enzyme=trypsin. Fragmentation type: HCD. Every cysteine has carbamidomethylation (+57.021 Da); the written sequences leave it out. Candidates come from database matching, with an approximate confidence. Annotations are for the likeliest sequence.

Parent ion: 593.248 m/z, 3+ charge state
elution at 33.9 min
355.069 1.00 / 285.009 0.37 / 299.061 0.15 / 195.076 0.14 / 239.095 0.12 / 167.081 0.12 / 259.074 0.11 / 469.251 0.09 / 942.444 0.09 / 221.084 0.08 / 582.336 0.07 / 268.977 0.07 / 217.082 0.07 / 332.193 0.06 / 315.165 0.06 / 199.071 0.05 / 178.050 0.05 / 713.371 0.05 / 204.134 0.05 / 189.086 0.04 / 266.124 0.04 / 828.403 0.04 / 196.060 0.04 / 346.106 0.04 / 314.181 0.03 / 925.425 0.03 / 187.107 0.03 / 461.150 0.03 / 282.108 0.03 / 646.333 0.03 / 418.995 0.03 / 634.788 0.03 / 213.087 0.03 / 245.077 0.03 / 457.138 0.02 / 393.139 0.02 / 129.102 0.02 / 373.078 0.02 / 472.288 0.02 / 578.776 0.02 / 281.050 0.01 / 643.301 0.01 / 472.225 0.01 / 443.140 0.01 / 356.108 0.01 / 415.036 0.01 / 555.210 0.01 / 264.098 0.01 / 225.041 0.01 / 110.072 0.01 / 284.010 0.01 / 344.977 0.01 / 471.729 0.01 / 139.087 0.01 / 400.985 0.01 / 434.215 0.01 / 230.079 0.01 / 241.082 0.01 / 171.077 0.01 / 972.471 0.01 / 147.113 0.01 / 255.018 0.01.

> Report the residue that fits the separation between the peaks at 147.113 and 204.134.
The gap is 57.021, which matches glycine (G), residue mass 57.021.

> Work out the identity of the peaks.
| m/z | ion |
|---|---|
| 147.113 | y1 +K |
| 204.134 | y2 +G |
| 332.193 | y3 +Q |
| 469.251 | y4 +H |
| 582.336 | y5 +L |
| 713.371 | y6 +M |
| 828.403 | y7 +D |
| 942.444 | y8 +N |
| 471.729 | y8^2 |
| 578.776 | y10^2 +DV |
| 643.301 | y11^2 +E |
| 129.102 | y1-H2O |
| 187.107 | y2-NH3 |
| 314.181 | y3-H2O |
| 315.165 | y3-NH3 |
| 925.425 | y8-NH3 |
| 634.788 | y11-NH3^2 |
| 213.087 | b2-CH4SO |
| 259.074 | b2-H2O |
| 346.106 | b3-H2O |
| 461.150 | int. SEED |
| 110.072 | Imm-H |

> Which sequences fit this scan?
1. EM(+15.99)SEEDVNDMLHQGK | very high

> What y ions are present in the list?
y1, y2, y3, y4, y5, y6, y7, y8, y10 and y11.

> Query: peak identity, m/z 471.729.
The identity of the m/z 471.729 peak is y8^2: the last 8 residues (NDMLHQGK), charge 2+.

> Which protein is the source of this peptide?
Syntaxin-19 (STX19, Q8N4C7), residues 176 to 190.

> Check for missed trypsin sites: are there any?
None present.